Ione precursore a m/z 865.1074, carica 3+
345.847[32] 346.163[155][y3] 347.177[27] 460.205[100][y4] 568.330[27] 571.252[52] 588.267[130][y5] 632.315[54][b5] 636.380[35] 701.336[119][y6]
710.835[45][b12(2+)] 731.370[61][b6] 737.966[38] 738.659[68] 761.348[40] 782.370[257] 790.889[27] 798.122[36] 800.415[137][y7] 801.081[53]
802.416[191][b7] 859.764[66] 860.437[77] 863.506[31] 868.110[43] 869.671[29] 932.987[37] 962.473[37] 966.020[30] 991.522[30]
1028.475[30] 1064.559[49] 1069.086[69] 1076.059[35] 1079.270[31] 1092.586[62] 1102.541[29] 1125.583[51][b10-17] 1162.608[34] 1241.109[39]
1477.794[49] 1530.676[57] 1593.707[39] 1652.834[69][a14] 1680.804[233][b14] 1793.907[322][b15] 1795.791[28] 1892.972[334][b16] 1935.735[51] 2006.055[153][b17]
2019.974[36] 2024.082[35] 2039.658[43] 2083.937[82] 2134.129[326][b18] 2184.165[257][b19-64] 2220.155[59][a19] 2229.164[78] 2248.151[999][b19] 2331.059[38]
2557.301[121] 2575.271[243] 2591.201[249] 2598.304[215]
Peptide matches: {"KNEIM(+15.99)VAPDKDYFLIVIQNPTE": 0.90}
PTMs: oxidation on M5; Theoretical neutral mass: 2592.3145 Da; Precursor mass error: -5.5 ppm; Intensity explained: 57%; Backbone bonds with an ion: 10 of 21; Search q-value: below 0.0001; Source protein: Dynein light chain roadblock-type 1 (DYNLRB1, Q9NP97); Position in protein: 75-96; Organism: Homo sapiens; Order not fixed by the main ion series: K1-M5, P8-Y12, F13-L14, P20-E22

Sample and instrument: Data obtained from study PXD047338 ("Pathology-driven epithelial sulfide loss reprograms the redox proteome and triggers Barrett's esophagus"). Sampled organism(s): Homo sapiens. The study examines protein persulfidation and total proteome changes in esophageal epithelium across healthy squamous, reflux-exposed (GERD) and metaplastic (Barrett's esophagus) tissue from patients. Experimental models altering hydrogen sulfide levels are also used. Sample details: material: esophageal biopsy. The protease here was trypsin. Analysis was carried out on timsTOF Pro 2.